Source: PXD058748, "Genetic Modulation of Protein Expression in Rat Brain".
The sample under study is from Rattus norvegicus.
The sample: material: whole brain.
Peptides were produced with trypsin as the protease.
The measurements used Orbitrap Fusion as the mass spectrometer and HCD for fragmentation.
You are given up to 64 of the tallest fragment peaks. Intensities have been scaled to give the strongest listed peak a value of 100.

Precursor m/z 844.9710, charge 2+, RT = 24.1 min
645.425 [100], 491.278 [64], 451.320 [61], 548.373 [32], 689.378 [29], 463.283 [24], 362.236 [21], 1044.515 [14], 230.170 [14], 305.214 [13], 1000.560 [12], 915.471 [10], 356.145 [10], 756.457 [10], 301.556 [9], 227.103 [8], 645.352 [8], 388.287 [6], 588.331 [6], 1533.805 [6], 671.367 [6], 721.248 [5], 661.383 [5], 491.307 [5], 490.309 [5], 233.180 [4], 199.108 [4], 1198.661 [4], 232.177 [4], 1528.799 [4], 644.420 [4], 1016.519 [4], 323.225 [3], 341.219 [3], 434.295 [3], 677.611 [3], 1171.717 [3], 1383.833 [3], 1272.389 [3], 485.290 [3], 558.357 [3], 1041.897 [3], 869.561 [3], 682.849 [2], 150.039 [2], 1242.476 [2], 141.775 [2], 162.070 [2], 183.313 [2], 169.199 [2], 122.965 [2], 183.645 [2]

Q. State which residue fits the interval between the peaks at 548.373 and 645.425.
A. Gap of 97.052 observed, consistent with residue mass 97.053 for proline (P).

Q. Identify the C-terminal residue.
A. Residue: lysine (K).

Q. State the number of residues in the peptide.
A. 10 residues in total.

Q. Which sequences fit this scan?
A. {"[TMTpro]-GEPTPEEPPK[TMTpro]": "99%"}

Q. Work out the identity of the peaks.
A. 451.320: y1+ | 548.373: y2+ | 645.425: y3+ | 1000.560: y6+ | 1198.661: y8+ | 362.236: b1+ | 491.278: b2+ | 588.331: b3+ | 689.378: b4+ | 915.471: b6+ | 1044.515: b7+ | 434.295: y1-NH3+ | 756.457: y4-H2O+ | 671.367: b4-H2O+ | 463.283: a2+ | 661.383: a4+ | 1016.519: a7+ | 199.108: internal-PT | 227.103: internal-EP | 356.145: internal-PEE | 305.214: whole tag

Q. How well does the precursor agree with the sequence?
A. The theoretical value, m/z 844.9712, yields a relative error of -0.2 ppm.

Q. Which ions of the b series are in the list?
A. b1, b2, b3, b4, b6 and b7.

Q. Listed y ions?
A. y1, y2, y3, y6 and y8.